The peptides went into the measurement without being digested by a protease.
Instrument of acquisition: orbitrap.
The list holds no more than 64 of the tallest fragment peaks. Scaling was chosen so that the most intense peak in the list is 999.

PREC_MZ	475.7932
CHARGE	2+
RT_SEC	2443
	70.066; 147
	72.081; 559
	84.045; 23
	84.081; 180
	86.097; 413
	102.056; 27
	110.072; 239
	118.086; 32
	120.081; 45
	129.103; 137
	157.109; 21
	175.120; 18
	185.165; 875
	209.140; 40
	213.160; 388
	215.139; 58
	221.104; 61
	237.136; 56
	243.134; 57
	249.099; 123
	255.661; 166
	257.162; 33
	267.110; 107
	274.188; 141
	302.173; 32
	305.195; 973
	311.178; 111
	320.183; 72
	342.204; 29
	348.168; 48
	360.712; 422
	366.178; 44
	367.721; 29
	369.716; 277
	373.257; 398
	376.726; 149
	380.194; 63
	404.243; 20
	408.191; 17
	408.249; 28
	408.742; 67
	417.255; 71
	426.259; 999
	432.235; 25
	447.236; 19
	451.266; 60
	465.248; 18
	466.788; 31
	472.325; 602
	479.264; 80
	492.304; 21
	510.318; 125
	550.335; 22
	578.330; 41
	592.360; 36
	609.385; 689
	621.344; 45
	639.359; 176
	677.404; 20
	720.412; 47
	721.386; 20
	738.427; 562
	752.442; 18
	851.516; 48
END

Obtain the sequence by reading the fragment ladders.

The precursor is at m/z 475.7932, its charge is 2+, and its neutral mass is 949.572 Da.

The y series is read from the C-terminus and starts from water plus a proton (19.018):
y1 118.086: +99.068 = V
y2 274.188: +156.102 = R
y3 373.257: +99.069 = V
y4 472.325: +99.068 = V
y5 609.385: +137.060 = H
y6 738.427: +129.042 = E
y7 851.516: +113.089 = L/I
The gap from the last y ion to the whole peptide (MH+) is 99.06, which corresponds to V

b series, N-terminal end first, starting from the mass of a proton (1.007):
b2 213.160: +212.153 = perhaps L/I + V (order unknown)
b3 342.204: +129.044 = E
b4 479.264: +137.060 = H
b5 578.330: +99.066 = V
b6 677.404: +99.074 = V
MH+ - H2O - last b ion: 255.16 = perhaps R + V (order unknown)

Match: VLEHVVRV, calculated mass 949.571 Da. Note that the steps do not separate L from I.

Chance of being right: 99%
Annotated peaks:
- V immonium, 72.08
- E-18 immonium, 84.05
- L/I immonium, 86.10
- E immonium, 102.06
- H immonium, 110.07
- y1, 118.09
- a2, 185.17
- int. HV-28, 209.14
- b2, 213.16
- int. LE-28, 215.14
- int. HV, 237.14
- int. LE, 243.13
- int. EH-18, 249.10
- y2-17, 257.16
- int. EH, 267.11
- y2, 274.19
- y5(2+), 305.20
- b3, 342.20
- int. EHV-18, 348.17
- y6-18(2+), 360.71
- int. EHV, 366.18
- y6(2+), 369.72
- y3, 373.26
- int. LEH, 380.19
- b7-18(2+), 408.25
- b7-17(2+), 408.74
- b7(2+), 417.26
- y7(2+), 426.26
- a4, 451.27
- int. EHVV, 465.25
- prec-18(2+), 466.79
- y4, 472.33
- b4, 479.26
- int. HVVR, 492.30
- a5, 550.34
- b5, 578.33
- y5-17, 592.36
- y5, 609.39
- b6, 677.40
- y6-18, 720.41
- y6, 738.43
- y7, 851.52